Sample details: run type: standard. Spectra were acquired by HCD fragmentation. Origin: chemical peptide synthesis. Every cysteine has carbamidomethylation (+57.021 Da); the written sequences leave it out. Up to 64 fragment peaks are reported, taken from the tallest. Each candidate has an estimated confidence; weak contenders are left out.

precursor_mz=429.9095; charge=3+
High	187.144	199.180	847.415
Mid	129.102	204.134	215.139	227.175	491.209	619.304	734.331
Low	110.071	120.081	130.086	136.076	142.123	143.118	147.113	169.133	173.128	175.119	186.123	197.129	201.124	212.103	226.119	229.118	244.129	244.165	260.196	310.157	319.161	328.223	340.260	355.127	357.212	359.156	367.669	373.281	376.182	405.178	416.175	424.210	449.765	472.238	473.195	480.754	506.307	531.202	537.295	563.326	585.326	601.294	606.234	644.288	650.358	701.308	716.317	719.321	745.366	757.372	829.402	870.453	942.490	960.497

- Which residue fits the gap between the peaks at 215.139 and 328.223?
  For a gap of 113.084, the match is leucine or isoleucine (L/I), with residue mass 113.084.

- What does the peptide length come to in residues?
  It contains 12 residues.

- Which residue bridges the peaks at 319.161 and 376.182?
  It works out to 57.021, which fits glycine (G) (residue mass 57.021).

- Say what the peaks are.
  147.11 (y1) | 204.13 (y2) | 319.16 (y3) | 376.18 (y4) | 491.21 (y5) | 619.30 (y6) | 310.16 (y6^2+) | 734.33 (y7) | 367.67 (y7^2+) | 847.42 (y8) | 424.21 (y8^2+) | 960.50 (y9) | 480.75 (y9^2+) | 537.30 (y10^2+) | 215.14 (b2) | 328.22 (b3) | 129.10 (y1-18) | 130.09 (y1-17) | 186.12 (y2-18) | 359.16 (y4-17) | 473.20 (y5-18) | 601.29 (y6-18) | 716.32 (y7-18) | 829.40 (y8-18) | 942.49 (y9-18) | 472.24 (y9-17^2+) | 585.33 (y11-17^2+) | 197.13 (b2-18) | 187.14 (a2) | 199.18 (internal-II-28) | 201.12 (internal-LD-28) | 227.18 (internal-II) | 229.12 (internal-LD) | 244.13 (internal-DK) | 340.26 (internal-III) | 357.21 (internal-LDK) | 416.18 (internal-DKDG)

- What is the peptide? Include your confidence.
  TIIILDKDGDGK - secure, 99%

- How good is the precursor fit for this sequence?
  Since the calculated m/z is 429.9100, the error works out to -1.2 ppm.

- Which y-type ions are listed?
  y1, y2, y3, y4, y5, y6, y7, y8, y9 and y10.